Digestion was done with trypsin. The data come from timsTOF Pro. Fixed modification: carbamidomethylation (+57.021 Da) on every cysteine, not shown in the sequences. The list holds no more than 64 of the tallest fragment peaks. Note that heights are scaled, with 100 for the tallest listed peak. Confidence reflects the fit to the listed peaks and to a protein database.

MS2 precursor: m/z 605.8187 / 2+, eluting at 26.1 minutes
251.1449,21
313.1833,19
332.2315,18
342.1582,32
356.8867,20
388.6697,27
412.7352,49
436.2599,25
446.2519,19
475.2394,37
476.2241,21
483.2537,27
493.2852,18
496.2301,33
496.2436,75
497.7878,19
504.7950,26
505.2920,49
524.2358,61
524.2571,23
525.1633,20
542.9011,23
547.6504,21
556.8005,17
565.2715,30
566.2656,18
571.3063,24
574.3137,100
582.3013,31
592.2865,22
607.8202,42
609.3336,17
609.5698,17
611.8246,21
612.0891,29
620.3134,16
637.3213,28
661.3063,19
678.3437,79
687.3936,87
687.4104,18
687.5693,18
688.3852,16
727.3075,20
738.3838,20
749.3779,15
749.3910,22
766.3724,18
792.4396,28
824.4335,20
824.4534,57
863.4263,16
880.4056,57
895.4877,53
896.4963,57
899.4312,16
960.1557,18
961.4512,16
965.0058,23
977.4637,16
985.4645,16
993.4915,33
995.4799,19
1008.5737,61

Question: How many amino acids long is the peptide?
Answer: 11 amino acid residues.

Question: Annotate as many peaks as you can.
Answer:
412.7352,y(7)++
446.2519,y(4)
496.2436,a(5)
504.7950,y(9)++
524.2358,b(5)
524.2571,b(10)-NH3++
574.3137,y(5)
609.3336,a(6)
637.3213,b(6)
687.3936,y(6)
824.4534,y(7)
880.4056,b(8)
895.4877,y(8)
896.4963,y(8) M+1
993.4915,b(9)
1008.5737,y(9)

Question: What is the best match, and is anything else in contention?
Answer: SDLAHLQDLAK, 99%

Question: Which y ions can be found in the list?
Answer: y4, y5, y6, y7, y8 and y9.

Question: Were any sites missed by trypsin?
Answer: No, none.

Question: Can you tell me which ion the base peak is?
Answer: The peak at m/z 574.3137 comes from y(5), that is, the last 5 residues (QDLAK), charge 1+.

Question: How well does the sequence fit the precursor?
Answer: Calculated m/z: 605.8250; error: -10.3 ppm.